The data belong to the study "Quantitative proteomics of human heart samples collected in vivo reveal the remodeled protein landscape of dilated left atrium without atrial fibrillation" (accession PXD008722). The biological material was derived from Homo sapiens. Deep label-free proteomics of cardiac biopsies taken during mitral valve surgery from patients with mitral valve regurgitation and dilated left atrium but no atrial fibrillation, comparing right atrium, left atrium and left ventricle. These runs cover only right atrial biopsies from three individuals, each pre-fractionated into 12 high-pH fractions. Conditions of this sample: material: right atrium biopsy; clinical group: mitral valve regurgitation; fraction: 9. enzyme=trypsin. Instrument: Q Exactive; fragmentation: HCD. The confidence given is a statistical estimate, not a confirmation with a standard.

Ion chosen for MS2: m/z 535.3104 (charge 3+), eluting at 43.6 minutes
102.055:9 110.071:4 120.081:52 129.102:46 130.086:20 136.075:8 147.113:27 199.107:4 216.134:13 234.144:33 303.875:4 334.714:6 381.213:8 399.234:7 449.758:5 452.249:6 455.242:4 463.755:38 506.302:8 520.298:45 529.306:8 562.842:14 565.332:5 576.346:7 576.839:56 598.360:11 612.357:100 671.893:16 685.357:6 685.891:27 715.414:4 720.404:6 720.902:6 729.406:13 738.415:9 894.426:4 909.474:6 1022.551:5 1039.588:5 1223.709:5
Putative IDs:
  RRLLEEEIIAFSK [confident, 99%]
Modifications: none
Matched intensity: 83%
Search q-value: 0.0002
Protein match: Septin-10 (SEPTIN10, Q9P0V9)
Protein's organism: Homo sapiens
Order not fixed by the main ion series: R1-E5
Peak identities: imm. E = 102.055; imm. F = 120.081; y_1-H2O+ = 129.102; y_1-NH3+ = 130.086; y_1+ = 147.113; y_2-H2O+ = 216.134; y_2+ = 234.144; b_5++ = 334.714; y_3+ = 381.213; b_6++ = 399.234; y_4+ = 452.249; b_7-NH3++ = 455.242; b_7++ = 463.755; b_8++ = 520.298; precursor-H2O+++ = 529.306; y_5+ = 565.332; b_9++ = 576.839; b_10++ = 612.357; b_11++ = 685.891; b_12-H2O++ = 720.404; b_12-H2O++ isotope = 720.902; b_12++ = 729.406; b_7-NH3+ = 909.474; b_8+ = 1039.588; b_10+ = 1223.709